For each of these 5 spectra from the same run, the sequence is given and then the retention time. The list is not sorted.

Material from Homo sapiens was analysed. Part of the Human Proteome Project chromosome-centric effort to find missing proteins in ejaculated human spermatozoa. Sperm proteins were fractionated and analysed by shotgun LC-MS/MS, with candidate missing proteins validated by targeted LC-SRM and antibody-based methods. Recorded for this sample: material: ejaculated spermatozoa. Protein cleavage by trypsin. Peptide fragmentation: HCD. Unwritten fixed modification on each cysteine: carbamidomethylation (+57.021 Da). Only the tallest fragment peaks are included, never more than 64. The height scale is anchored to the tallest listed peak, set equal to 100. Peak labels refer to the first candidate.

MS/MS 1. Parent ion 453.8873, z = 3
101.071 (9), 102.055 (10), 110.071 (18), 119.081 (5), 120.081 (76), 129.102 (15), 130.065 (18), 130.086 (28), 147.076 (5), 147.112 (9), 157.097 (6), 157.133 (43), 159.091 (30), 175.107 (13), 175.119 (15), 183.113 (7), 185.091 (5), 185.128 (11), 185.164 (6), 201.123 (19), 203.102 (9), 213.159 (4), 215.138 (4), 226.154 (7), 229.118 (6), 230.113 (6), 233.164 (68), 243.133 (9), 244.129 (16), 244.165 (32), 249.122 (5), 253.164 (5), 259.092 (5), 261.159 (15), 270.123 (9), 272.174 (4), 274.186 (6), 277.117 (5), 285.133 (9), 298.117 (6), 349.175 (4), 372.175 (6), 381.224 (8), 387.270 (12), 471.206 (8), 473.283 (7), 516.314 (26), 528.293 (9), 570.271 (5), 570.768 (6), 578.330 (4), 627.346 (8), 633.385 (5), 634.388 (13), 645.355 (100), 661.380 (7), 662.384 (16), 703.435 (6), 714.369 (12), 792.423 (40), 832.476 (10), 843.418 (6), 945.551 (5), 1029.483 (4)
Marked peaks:
y1	147.112
y2	244.165
y3	381.224
y4	528.293
y5	714.369
y6	843.418
y7	1029.483
b2	203.102
y1-H2O	129.102
y1-NH3	130.086
y2-H2O	226.154
y5-NH3²⁺	349.175
y8-H2O²⁺	570.271
y8-NH3²⁺	570.768
b2-H2O	185.091
a2	175.107
Imm-Q	101.071
Imm-E	102.055
Imm-H	110.071
Imm-F	120.081
Imm-W	159.091
Rank 1: TTQWEWFHPK
Confidence in the match: confident, 99%
Could also be: nothing close
RT: 55.5 min

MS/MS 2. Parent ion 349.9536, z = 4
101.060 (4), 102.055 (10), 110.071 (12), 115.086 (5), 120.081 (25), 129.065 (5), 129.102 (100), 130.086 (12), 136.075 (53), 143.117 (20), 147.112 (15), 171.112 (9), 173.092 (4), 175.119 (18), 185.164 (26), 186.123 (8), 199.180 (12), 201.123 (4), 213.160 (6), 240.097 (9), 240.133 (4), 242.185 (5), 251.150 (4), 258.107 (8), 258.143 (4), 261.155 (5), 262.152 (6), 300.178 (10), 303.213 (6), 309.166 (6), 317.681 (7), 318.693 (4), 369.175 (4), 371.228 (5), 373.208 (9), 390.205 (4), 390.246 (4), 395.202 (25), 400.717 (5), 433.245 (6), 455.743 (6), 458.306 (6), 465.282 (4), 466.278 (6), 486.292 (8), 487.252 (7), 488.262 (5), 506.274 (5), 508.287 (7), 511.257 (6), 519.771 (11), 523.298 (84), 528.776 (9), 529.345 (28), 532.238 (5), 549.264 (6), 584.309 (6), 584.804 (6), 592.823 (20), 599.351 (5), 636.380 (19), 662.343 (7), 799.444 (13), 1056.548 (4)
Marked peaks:
y1	147.112
y2	303.213
y3	466.278
y4	523.298
y4²⁺	262.152
y5	636.380
y5²⁺	318.693
y6	799.444
y8	1056.548
y8²⁺	528.776
y9²⁺	592.823
y10³⁺	433.245
b2	213.160
y1-H2O	129.102
y1-NH3	130.086
y4-NH3	506.274
y7-NH3²⁺	455.743
y8-H2O²⁺	519.771
y9-NH3²⁺	584.309
a2	185.164
LG-CO internal	143.117
LG internal	171.112
EQ-H2O internal	240.097
KE-H2O internal	240.133
LK internal	242.185
EQ internal	258.107
KE internal	258.143
LKE internal	371.228
KEQY internal	549.264
Imm-E	102.055
Imm-Y	136.075
Rank 1: VLKEQYLGYRK
Confidence in the match: confident, 99%
Could also be: nothing close
RT: 22.5 min

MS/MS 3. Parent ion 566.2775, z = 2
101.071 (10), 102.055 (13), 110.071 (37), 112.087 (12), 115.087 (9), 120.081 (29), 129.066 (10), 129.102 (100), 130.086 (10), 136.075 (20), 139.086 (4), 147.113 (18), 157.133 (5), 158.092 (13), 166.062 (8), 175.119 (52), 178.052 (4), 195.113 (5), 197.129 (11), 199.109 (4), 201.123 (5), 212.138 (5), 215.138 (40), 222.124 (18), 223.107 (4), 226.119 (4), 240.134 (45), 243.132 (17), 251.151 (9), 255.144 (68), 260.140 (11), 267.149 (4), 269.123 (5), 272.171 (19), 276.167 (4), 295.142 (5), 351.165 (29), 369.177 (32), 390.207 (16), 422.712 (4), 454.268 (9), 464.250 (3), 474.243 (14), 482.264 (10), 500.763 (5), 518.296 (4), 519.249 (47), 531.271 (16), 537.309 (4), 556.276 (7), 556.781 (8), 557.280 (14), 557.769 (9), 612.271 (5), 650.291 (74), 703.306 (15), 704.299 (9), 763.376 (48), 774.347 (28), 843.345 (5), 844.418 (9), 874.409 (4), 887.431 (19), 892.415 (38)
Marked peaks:
y1	175.119
y2	276.167
y3	390.207
y4	519.249
y5	650.291
y6	763.376
y7	892.415
b2	240.134
b3	369.177
b4	482.264
y1-NH3	158.092
y7-H2O	874.409
b2-H2O	222.124
b2-NH3	223.107
b3-H2O	351.165
b4-H2O	464.250
a2	212.138
a4	454.268
EL-CO internal	215.138
EL internal	243.132
Imm-Q	101.071
Imm-E	102.055
Imm-R-NH3	112.087
Rank 1: [Gln->pyro-Glu]-QKELMENTR
Confidence in the match: confident, 99%
Could also be: nothing close
RT: 23.6 min

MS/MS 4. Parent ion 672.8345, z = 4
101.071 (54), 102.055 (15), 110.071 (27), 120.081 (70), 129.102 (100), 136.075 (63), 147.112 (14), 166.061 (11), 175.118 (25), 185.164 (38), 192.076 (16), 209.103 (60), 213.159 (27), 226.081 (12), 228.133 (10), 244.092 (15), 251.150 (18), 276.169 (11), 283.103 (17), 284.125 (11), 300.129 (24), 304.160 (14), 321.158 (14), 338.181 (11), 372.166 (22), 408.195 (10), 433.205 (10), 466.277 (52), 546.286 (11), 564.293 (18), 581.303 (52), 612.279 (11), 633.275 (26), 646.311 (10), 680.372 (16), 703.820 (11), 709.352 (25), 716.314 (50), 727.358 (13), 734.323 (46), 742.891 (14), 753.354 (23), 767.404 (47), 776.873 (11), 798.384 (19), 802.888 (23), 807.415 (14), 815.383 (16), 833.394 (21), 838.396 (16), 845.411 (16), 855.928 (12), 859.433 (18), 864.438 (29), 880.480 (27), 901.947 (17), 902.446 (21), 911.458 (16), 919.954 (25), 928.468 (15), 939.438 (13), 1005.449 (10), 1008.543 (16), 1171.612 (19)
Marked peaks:
y1	175.118
y2	338.181
y3	466.277
y4	581.303
y5	680.372
y6	767.404
y7	880.480
y8	1008.543
y9	1171.612
y12²⁺	742.891
y13²⁺	807.415
y14²⁺	864.438
y15²⁺	928.468
b2	209.103
b3	372.166
b6	633.275
b7	734.323
b8	833.394
y2-NH3	321.158
y14-NH3²⁺	855.928
y15-NH3²⁺	919.954
b7-H2O	716.314
b8-H2O	815.383
b8-H2O²⁺	408.195
NE-H2O internal	226.081
VQ internal	228.133
NE internal	244.092
Imm-Q	101.071
Imm-E	102.055
Imm-H	110.071
Imm-F	120.081
Imm-Y	136.075
Rank 1: AHYGGFTVQNEANKYQISVN[Deamidated]KYR
Confidence in the match: confident, 99%
Could also be: nothing close
RT: 48.6 min

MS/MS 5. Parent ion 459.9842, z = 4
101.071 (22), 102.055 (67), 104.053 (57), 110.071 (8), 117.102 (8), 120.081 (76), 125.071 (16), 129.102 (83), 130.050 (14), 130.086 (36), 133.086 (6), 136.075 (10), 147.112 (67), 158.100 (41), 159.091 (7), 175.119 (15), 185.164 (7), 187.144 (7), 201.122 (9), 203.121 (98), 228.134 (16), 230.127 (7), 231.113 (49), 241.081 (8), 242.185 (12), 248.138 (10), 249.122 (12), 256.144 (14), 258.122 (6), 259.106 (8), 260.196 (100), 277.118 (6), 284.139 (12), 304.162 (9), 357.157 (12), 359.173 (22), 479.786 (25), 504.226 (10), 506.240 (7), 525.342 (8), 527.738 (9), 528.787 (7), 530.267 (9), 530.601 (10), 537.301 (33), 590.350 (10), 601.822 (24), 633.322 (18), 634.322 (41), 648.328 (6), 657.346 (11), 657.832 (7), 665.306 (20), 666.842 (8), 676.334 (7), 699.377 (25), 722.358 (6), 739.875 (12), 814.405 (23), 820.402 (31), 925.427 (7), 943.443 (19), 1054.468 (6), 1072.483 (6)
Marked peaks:
y1	147.112
y2	260.196
y8²⁺	479.786
y9²⁺	537.301
y10²⁺	601.822
y12²⁺	739.875
b2	231.113
b3	359.173
b4	506.240
y1-H2O	129.102
y1-NH3	130.086
y2-H2O	242.185
y9-NH3²⁺	528.787
y11-H2O²⁺	657.346
y11-NH3²⁺	657.832
a2	203.121
VQ internal	228.134
FE-CO internal	249.122
FE-H2O internal	259.106
FE internal	277.118
Imm-Q	101.071
Imm-E	102.055
Imm-M	104.053
Imm-F	120.081
Rank 1: MVQFEEN[Deamidated]GRKEIDIK
Confidence in the match: confident, 99%
Could also be: nothing close
RT: 44.0 min